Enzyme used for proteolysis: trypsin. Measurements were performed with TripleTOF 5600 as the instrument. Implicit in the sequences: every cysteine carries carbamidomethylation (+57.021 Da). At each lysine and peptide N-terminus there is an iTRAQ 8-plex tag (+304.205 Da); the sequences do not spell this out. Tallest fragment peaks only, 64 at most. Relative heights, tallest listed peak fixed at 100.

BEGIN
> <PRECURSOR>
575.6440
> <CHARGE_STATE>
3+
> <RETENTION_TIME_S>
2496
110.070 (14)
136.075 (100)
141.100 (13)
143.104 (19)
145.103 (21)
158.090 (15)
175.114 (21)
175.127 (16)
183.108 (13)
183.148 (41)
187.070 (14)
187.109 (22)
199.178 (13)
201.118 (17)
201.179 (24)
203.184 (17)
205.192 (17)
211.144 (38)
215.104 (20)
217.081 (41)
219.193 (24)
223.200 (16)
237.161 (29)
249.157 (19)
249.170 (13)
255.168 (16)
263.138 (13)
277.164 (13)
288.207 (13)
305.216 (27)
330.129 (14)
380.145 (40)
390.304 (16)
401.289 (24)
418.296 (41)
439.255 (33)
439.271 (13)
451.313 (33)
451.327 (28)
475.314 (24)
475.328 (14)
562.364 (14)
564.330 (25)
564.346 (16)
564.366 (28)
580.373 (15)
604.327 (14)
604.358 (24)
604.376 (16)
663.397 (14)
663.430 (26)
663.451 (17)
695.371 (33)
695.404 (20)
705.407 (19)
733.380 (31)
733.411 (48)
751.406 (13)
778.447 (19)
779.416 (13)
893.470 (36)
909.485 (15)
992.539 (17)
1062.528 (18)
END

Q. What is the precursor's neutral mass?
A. 1723.910 Da, the result of (m/z minus 1.00728) times 3.

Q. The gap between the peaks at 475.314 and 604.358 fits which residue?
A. It works out to 129.044, which fits glutamate (E) (residue mass 129.043).

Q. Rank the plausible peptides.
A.
1. LGEEVDDVYLIR: 99%

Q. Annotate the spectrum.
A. 136.075 = imm. Y; 158.090 = y1-NH3; 288.207 = y2; 330.129 = internal-VDD; 390.304 = a1; 401.289 = y3; 418.296 = b1; 475.314 = b2; 564.346 = y4; 604.358 = b3; 663.430 = y5; 705.407 = a4; 733.411 = b4; 778.447 = y6; 893.470 = y7; 992.539 = y8; 1062.528 = b7

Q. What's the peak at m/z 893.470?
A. That peak, m/z 893.470, is y7: the last 7 residues (DDVYLIR), charge 1+.

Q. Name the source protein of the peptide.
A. G-rich RNA sequence binding factor 1 (GRSF1, A0ABI7X7B1), residues 269 to 280.